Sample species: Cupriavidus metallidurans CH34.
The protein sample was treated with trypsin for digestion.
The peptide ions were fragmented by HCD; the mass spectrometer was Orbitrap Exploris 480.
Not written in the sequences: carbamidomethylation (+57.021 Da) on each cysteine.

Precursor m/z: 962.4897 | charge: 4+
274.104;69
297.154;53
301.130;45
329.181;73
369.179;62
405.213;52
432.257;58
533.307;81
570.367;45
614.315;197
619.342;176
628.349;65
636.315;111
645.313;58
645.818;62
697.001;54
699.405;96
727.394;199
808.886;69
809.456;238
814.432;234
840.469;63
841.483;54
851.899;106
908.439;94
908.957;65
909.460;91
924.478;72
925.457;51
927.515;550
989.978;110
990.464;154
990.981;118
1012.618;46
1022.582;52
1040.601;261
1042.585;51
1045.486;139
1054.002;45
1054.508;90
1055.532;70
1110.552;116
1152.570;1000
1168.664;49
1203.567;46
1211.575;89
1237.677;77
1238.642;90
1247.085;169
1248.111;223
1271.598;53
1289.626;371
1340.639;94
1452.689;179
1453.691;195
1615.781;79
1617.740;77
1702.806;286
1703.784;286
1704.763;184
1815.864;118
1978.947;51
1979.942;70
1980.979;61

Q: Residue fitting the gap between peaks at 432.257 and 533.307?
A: A gap of 101.050 fits threonine (T), residue mass 101.048.

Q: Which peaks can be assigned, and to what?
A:
432.257 y4
533.307 y5 +T
809.456 y7 +YI
924.478 y8 +D
1055.532 y9 +M
1152.570 y10 +P
1289.626 y11 +H
645.313 y11^2+
1452.689 y12 +Y
1615.781 y13 +Y
1702.806 y14 +S
851.899 y14^2+
1815.864 y15 +I
908.439 y15^2+
1978.947 y16 +Y
989.978 y16^2+
1054.002 y17^2+ +Q
1110.552 y18^2+ +L
1211.575 y20^2+ +DS
1247.085 y21^2+ +A
570.367 b5
699.405 b6 +E
814.432 b7 +D
927.515 b8 +L
1040.601 b9 +I
1168.664 b10 +Q
628.349 b11^2+ +S
1271.598 y11-H2O
636.315 y11-H2O^2+
1045.486 y17-NH3^2+
1022.582 b9-H2O
1237.677 b11-H2O
1238.642 b11-NH3
619.342 b11-H2O^2+
1453.691 b25-NH3^2+
274.104 int ADS
301.130 int YH
329.181 int IQS
405.213 int LQY
645.818 y11^2+ isotope
1054.508 y17^2+ isotope
1979.942 y16 isotope

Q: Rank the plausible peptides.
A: {"TVIKQEDLIQSVADSLQYISYYHPMDYITSLGR": 0.99}

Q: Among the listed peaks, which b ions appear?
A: b5, b6, b7, b8, b9, b10 and b11.